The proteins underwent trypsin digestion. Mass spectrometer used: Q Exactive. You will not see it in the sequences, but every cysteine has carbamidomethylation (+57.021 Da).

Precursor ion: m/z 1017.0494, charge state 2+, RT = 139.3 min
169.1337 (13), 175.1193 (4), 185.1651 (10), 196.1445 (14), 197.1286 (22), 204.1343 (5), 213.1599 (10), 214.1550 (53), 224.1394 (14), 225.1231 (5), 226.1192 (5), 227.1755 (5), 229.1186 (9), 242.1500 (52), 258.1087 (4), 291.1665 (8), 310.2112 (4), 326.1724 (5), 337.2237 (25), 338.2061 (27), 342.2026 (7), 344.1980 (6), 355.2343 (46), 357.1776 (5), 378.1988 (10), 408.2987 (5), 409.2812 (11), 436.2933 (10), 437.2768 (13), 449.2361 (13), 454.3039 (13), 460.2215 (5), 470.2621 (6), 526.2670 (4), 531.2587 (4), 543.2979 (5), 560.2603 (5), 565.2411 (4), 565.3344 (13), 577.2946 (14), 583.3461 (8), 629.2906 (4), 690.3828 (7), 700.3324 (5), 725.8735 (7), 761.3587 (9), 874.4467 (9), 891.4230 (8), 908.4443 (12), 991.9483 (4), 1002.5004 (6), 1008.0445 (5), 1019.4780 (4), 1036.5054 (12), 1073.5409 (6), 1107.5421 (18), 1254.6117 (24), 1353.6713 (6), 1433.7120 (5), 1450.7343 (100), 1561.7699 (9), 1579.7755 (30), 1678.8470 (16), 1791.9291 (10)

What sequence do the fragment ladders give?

The neutral mass of the precursor (m/z 1017.0494, 2+) is 2032.084 Da.

The y-ion series, read from the C-terminus, with a start of 19.018 (water plus a proton):
y2 204.1343: +185.1165 = a gap, perhaps G + K
y3 291.1665: +87.0322 = S
y4 378.1988: +87.0323 = S
y5 449.2361: +71.0373 = A
y6 577.2946: +128.0585 = Q
y7 690.3828: +113.0882 = L/I
y? 908.4443: +218.0615 = a gap, perhaps A + M(+15.99), or M + S
y? 1036.5054: +128.0611 = Q
y? 1107.5421: +71.0367 = A
y? 1254.6117: +147.0696 = F
y? 1353.6713: +99.0596 = V
y? 1450.7343: +97.0630 = P
y? 1579.7755: +129.0412 = E
y? 1678.8470: +99.0715 = V
y? 1791.9291: +113.0821 = L/I
From: last y ion; to: whole peptide (MH+); difference: 241.16 = a gap, perhaps K + L/I, or L/I + Q

b fragments, read from the N-terminus, starting with one proton (1.007):
b2 242.1500: +241.1427 = a gap, perhaps L/I + Q
b3 355.2343: +113.0843 = L/I
b4 454.3039: +99.0696 = V
b5 583.3461: +129.0422 = E

Partial sequence: [241.1427]LVEPVFAQ[218.0615]LQASS[185.1165]. Any L could be I.

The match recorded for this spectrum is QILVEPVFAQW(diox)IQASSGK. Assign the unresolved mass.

241.1427: QI, 241.143 by calculation
218.0615: W(diox), 218.069 by calculation
185.1165: GK, 185.116 by calculation
Peptide mass: 2032.063 Da (calculated).

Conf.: 90%
Peak assignments: 204.1343 y2+ | 291.1665 y3+ | 378.1988 y4+ | 449.2361 y5+ | 577.2946 y6+ | 690.3828 y7+ | 908.4443 y8+ | 1036.5054 y9+ | 1107.5421 y10+ | 1254.6117 y11+ | 1353.6713 y12+ | 1450.7343 y13+ | 725.8735 y13++ | 1579.7755 y14+ | 1678.8470 y15+ | 1791.9291 y16+ | 242.1500 b2+ | 355.2343 b3+ | 454.3039 b4+ | 583.3461 b5+ | 891.4230 y8-NH3+ | 1019.4780 y9-NH3+ | 1433.7120 y13-NH3+ | 1561.7699 y14-H2O+ | 224.1394 b2-H2O+ | 225.1231 b2-NH3+ | 337.2237 b3-H2O+ | 338.2061 b3-NH3+ | 436.2933 b4-H2O+ | 437.2768 b4-NH3+ | 565.3344 b5-H2O+ | 214.1550 a2+ | 169.1337 PV-CO internal | 185.1651 LV-CO internal | 197.1286 PV internal | 213.1599 LV internal | 227.1755 IL internal | 229.1186 VE internal | 326.1724 VEP internal | 342.2026 LVE internal | 344.1980 PVF internal | 460.2215 QW(diox)I internal | 531.2587 AQW(diox)I internal | 565.2411 FAQW(diox) internal | 761.3587 PVFAQW(diox) internal